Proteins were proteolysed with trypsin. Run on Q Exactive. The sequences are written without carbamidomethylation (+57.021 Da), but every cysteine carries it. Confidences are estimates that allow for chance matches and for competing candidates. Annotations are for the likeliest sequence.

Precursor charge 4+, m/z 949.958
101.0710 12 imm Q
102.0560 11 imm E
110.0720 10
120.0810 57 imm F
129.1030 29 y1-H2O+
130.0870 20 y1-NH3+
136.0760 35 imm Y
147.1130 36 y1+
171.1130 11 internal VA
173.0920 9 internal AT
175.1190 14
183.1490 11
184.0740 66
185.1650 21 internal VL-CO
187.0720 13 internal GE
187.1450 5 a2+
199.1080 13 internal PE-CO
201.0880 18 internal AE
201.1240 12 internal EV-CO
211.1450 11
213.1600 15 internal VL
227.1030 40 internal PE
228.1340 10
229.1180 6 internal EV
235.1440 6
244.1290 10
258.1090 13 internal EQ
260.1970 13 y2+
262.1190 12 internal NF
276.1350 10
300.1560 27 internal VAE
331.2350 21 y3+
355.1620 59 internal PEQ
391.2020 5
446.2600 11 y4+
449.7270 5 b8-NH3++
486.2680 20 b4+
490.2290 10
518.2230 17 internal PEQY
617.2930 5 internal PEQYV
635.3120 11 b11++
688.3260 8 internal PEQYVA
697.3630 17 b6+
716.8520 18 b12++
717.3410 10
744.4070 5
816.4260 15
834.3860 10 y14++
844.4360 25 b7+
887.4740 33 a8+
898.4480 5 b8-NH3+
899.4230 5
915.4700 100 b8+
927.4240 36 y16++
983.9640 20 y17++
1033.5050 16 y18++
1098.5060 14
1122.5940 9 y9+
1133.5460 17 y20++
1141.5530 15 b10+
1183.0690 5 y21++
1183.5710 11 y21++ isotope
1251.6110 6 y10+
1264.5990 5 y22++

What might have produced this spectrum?
TLRDPNFAPEQYVAEVLGEATEDEIRDYEDALK
P(correct): 99%